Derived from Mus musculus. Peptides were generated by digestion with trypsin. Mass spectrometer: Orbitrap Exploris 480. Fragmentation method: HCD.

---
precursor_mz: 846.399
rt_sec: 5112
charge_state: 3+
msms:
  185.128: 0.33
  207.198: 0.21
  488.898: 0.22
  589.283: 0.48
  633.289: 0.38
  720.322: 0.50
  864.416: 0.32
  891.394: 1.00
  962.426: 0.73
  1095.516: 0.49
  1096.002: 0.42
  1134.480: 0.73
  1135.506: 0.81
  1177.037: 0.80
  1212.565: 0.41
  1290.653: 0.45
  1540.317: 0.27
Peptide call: IAYSDEVRNELLGDAGNSSENQR
Posterior probability: 0.90
Modifications: none
Calculated mass: 2536.1790 Da
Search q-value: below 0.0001
Measured neutral mass: 2536.175 Da
Residues the ladder does not order: S4-E10, G13-D14, G16-N17, S19-R23
Peaks accounted for: b2+ 185.128 | b10++ 589.283 | y5+ 633.289 | y6+ 720.322 | y8+ 891.394 | y9+ 962.426 | y20++ 1095.516 | y11+ 1134.480 | y21++ 1177.037 | y22++ 1212.565 | b11+ 1290.653